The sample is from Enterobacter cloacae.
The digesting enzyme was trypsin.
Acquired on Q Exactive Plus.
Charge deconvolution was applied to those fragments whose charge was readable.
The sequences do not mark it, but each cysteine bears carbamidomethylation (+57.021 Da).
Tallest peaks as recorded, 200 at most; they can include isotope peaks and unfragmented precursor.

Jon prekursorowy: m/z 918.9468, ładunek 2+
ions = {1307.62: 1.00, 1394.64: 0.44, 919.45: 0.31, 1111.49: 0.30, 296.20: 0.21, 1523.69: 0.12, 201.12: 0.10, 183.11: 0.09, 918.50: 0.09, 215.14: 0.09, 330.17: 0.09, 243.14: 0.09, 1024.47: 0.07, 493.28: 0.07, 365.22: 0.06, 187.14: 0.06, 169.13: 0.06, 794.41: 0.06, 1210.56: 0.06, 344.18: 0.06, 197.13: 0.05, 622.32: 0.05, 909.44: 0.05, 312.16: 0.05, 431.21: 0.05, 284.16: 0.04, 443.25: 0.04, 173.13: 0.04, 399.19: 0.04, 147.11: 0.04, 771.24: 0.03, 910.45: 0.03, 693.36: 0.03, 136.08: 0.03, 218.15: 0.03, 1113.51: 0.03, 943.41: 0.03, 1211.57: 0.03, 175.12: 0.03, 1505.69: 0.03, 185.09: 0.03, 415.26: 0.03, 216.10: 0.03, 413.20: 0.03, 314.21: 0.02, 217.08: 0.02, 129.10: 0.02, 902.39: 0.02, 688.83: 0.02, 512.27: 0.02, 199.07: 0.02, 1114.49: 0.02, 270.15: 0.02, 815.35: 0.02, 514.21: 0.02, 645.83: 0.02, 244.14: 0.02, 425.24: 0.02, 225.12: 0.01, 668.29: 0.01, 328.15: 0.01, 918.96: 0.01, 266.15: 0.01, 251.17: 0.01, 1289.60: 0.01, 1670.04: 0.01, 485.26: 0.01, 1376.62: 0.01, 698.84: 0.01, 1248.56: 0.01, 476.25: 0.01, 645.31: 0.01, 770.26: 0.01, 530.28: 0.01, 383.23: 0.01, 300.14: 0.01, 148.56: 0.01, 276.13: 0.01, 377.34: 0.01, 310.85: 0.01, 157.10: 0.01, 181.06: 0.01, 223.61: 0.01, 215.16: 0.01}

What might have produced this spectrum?
VTLESPVSDDTAEQFAK - high

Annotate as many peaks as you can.
147.11 (y1); 218.15 (y2); 365.22 (y3); 493.28 (y4); 622.32 (y5); 693.36 (y6); 794.41 (y7); 909.44 (y8); 1024.47 (y9); 1111.49 (y10); 1210.56 (y11); 1307.62 (y12); 1394.64 (y13); 1523.69 (y14); 201.12 (b2); 314.21 (b3); 443.25 (b4); 530.28 (b5); 129.10 (y1-H2O); 476.25 (y4-NH3); 1289.60 (y12-H2O); 645.31 (y12-H2O++); 688.83 (y13-H2O++); 1505.69 (y14-H2O); 183.11 (b2-H2O); 296.20 (b3-H2O); 425.24 (b4-H2O); 512.27 (b5-H2O); 173.13 (a2); 415.26 (a4); 157.10 (internal SP-CO); 169.13 (internal PV-CO); 185.09 (internal SP); 187.14 (internal TL-CO); 197.13 (internal PV); 199.07 (internal ES-H2O); 215.14 (internal TL); 217.08 (internal ES); 225.12 (internal LE-H2O); 243.14 (internal LE); 266.15 (internal SPV-H2O); 276.13 (internal QF); 284.16 (internal SPV); 312.16 (internal LES-H2O); 330.17 (internal LES); 344.18 (internal TLE); 399.19 (internal PVSD); 413.20 (internal ESPV); 431.21 (internal TLES); 514.21 (internal PVSDD); 244.14 (internal LE iso1); 910.45 (y8 iso1); 1211.57 (y11 iso1)

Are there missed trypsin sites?
None.

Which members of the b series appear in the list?
b2, b3, b4 and b5.

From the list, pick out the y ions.
y1, y2, y3, y4, y5, y6, y7, y8, y9, y10, y11, y12, y13 and y14.

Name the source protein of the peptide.
Pseudouridine synthase (rsuA, A0A7H8UF50), residues 134 to 150.